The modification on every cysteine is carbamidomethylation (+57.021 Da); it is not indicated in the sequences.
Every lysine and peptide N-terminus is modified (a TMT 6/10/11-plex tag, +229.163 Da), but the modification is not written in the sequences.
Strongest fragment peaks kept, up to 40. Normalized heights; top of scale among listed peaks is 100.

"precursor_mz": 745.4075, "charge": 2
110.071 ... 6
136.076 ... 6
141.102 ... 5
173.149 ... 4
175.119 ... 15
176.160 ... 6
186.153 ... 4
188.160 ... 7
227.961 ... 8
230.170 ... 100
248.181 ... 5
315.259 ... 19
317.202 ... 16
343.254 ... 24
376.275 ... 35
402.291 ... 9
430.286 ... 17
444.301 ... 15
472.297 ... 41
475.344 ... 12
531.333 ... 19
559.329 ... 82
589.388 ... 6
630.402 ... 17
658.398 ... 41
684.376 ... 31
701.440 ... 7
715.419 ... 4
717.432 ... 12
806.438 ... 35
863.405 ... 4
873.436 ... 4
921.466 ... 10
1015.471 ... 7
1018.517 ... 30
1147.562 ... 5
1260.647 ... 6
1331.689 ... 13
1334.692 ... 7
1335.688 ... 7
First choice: LEPDGCNVK
Probability: 99%
Chemical formula: C58[13C]8H110N14[15N]2O20S
Theoretical neutral mass: 1488.8012 Da
Protein: Large ribosomal subunit protein uL16 (RpL10, O61231)
Residues: 190-198
Measured neutral mass: 1488.800 Da
Stretches of unproven order: G5-C6
Peak annotations:
230.170	intact tag
315.259	a1
343.254	b1
376.275	y1
444.301	a2
472.297	b2
475.344	y2
589.388	y3
684.376	b4
806.438	y5
921.466	y6
1015.471	b7
1018.517	y7
1147.562	y8

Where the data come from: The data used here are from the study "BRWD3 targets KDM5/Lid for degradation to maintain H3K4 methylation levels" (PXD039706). Sample origin: Drosophila melanogaster. The sample: material: embryos; time: 18-24 h after egg laying; extract: anti-HA immunoprecipitation; mixed conditions: BRWD3-HA IP and Oregon-R control IP, 3 replicates each. The protease here was trypsin. Measured on Orbitrap Fusion (HCD).